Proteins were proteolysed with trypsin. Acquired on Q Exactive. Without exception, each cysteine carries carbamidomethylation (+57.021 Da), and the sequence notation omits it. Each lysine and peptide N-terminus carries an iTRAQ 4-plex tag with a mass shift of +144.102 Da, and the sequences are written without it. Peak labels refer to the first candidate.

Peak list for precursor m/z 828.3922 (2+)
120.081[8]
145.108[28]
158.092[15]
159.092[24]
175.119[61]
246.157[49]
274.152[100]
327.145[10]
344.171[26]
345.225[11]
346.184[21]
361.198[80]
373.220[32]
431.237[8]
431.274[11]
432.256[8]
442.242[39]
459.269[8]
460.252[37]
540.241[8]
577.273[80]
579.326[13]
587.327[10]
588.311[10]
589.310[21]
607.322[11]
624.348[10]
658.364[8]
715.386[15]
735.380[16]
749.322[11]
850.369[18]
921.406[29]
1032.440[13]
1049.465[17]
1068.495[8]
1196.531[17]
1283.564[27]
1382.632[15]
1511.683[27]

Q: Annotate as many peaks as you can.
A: 175.12 y(1) +R; 361.20 y(2) +W; 577.27 y(4) +SE; 749.32 y(6) +GD; 850.37 y(7) +T; 921.41 y(8) +A; 1049.47 y(9) +Q; 1196.53 y(10) +F; 1283.56 y(11) +S; 1382.63 y(12) +V; 274.15 b(1) +E; 373.22 b(2) +V; 460.25 b(3) +S; 607.32 b(4) +F; 735.38 b(5) +Q; 158.09 y(1)-NH3; 344.17 y(2)-NH3; 1032.44 y(9)-NH3; 442.24 b(3)-H2O; 589.31 b(4)-H2O; 246.16 a(1); 345.23 a(2); 432.26 a(3); 579.33 a(4); 120.08 imm(F); 159.09 imm(W); 145.11 intact tag

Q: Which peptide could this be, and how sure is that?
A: EVSFQATGDSEWR (99%)

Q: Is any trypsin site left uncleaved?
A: No site was missed.

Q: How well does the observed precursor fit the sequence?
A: The theoretical m/z is 828.3927, which gives an error of -0.6 ppm.